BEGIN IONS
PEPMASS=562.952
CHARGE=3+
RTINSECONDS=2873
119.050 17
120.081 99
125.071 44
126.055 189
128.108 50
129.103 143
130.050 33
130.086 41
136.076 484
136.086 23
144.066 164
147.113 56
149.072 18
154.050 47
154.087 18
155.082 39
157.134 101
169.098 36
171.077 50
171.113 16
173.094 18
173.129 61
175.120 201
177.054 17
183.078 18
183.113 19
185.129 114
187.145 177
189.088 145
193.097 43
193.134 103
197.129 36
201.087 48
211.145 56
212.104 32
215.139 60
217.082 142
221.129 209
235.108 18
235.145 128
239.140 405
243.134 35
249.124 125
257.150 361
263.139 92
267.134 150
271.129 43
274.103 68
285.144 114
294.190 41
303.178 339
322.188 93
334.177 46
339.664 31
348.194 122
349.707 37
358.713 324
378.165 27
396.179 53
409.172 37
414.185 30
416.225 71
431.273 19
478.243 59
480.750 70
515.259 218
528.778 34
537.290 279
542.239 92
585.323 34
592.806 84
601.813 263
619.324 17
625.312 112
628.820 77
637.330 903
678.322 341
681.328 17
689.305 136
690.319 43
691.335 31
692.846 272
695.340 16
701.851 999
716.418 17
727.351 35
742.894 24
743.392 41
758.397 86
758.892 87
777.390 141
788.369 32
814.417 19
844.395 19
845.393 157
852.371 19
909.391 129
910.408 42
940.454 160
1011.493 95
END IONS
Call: (ac)-ELEAELEDERKQR
Match probability: 0.70
Alternatives: other, 0.30
What each peak is:
144.07 a1
173.09 EA-CO internal
175.12 y1
183.08 EA-H2O internal
201.09 EA internal
215.14 LE-CO internal
243.13 LE internal
257.15 a2
267.13 b2-H2O
285.14 b2
294.19 y4++
303.18 y2
349.71 y5-H2O++
358.71 y5++
396.18 b3-H2O
414.19 b3
416.23 y6++
431.27 y3
480.75 y7++
528.78 y8-NH3++
537.29 y8++
592.81 y9-H2O++
601.81 y9++
628.82 y10-NH3++
637.33 y10++
701.85 y11++
716.42 y5
727.35 b6
758.40 y12++
758.89 y12++ isotope
814.42 y6-NH3

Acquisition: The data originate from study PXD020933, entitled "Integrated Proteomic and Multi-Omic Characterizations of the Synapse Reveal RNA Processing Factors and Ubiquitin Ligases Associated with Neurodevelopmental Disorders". The study's record names Homo sapiens and Mus musculus. Recorded for this sample: material: cortex; genotype: wild type; treatment: immunoprecipitation with anti-CUL3; time: adult; extract: immunoprecipitate. Proteolysis: trypsin. Acquisition: HCD on Q Exactive.